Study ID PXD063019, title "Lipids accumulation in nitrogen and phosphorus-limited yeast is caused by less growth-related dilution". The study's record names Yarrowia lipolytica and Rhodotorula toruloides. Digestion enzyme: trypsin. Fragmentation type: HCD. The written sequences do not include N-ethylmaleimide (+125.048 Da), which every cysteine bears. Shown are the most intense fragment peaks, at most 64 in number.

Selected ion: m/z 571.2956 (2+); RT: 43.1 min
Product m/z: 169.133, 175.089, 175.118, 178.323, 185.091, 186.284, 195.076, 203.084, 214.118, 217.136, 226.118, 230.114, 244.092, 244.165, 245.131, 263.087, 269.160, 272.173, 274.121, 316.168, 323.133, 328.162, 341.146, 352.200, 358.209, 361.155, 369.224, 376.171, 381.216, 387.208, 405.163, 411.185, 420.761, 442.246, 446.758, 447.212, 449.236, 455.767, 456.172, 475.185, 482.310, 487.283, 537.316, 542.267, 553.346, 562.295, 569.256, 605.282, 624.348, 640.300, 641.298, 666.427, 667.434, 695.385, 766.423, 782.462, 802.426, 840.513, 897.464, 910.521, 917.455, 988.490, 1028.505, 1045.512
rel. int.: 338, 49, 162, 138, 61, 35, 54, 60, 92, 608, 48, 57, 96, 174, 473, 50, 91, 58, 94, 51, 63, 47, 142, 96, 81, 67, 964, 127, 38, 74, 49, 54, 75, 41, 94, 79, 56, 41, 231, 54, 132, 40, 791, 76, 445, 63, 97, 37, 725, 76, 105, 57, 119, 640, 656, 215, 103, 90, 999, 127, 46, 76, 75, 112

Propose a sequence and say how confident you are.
{"LMMAASPAPPR": "99%"}

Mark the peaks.
mz,ion
175.118,y1
272.173,y2
369.224,y3
537.316,y5
269.160,y5^2
624.348,y6
695.385,y7
766.423,y8
897.464,y9
449.236,y9^2
1028.505,y10
245.131,b2
376.171,b3
447.212,b4
605.282,b6
352.200,y3-17
217.136,a2
562.295,precursor-18^2
175.089,internal MA-28
185.091,internal SP
203.084,internal MA
230.114,internal AAS
263.087,internal MM
274.121,internal MAA
361.155,internal MAAS
405.163,internal MMAA